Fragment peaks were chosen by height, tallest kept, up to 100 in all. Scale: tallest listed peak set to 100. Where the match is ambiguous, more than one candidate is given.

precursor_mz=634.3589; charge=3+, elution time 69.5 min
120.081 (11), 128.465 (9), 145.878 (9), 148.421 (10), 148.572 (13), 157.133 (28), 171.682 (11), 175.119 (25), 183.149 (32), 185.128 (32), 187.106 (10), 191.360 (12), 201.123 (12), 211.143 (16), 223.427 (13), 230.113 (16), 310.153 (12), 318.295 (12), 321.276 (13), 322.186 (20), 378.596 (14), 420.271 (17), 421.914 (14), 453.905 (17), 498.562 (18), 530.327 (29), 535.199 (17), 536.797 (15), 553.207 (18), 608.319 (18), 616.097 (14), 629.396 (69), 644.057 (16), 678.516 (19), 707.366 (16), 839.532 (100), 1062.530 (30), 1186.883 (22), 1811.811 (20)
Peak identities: 175.119 -> y1 +R; 530.327 -> y4 +LLE; 629.396 -> y5 +V; 839.532 -> y7 +PL; 420.271 -> y7^2; 185.128 -> b2 +AL; 1062.530 -> b11; 157.133 -> a2; 183.149 -> internal PL-28; 211.143 -> internal PL; 322.186 -> internal ALH
Rank 1: ALALHAQGQGDPLVLLER (high, 90%)
Calculated monoisotopic mass: 1900.0530 Da
Precursor mass error: +1.0 ppm
Intensity explained: 50%
Bonds covered: 5 of 17
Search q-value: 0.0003
From protein: Nicotinate-nucleotide--dimethylbenzimidazole phosphoribosyltransferase (cobT, A0A2K8U8N6)
Position in protein: 222-239
Observed mass: 1900.055 Da
Residues the ladder does not order: A1-L2, A3-D11, P12-L13, L15-E17

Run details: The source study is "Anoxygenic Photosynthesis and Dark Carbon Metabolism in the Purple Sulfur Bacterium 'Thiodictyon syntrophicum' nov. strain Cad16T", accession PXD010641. The sample was sourced from Candidatus Thiodictyon syntrophicum str. Cad16. Sample conditions: strain: Cad16T; genome: GCA_002813775.1; material: cells from in situ dialysis bag culture; medium: autotrophic Pfennig's medium II; setting: Lake Cadagno chemocline, in situ. Proteolysis: trypsin. MS2 spectra: HCD, acquired on Q Exactive.